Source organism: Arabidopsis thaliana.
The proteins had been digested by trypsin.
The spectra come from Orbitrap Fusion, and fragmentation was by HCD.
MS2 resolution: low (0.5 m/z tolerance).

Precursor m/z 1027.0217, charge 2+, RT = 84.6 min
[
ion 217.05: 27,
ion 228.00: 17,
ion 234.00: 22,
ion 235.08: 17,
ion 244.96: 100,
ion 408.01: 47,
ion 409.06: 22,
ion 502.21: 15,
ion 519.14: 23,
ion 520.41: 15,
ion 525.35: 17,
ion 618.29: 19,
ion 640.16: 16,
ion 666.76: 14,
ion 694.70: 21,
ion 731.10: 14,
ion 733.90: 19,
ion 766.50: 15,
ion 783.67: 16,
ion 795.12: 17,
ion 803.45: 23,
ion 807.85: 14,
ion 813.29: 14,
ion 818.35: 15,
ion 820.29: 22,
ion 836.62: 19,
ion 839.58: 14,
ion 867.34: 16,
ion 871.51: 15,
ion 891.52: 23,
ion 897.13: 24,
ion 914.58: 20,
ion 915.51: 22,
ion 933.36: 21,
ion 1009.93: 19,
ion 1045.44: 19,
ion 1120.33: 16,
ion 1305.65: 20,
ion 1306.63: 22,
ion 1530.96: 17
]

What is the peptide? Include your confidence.
DEYVQLSVDLASDVTALSK
Est. probability: 99%
Other candidates: none close

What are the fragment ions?
* 217.05 = a2 or y2-NH3
* 234.00 = y2
* 244.96 = b2
* 408.01 = b3
* 502.21 = y5-NH3
* 519.14 = y5
* 618.29 = y6
* 731.10 = b6-NH3
* 818.35 = b7-NH3
* 820.29 = y8
* 1305.65 = y13

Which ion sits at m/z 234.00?
Identity of m/z 234.00: y2 - the last 2 residues (SK), charge 1+.

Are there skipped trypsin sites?
Zero.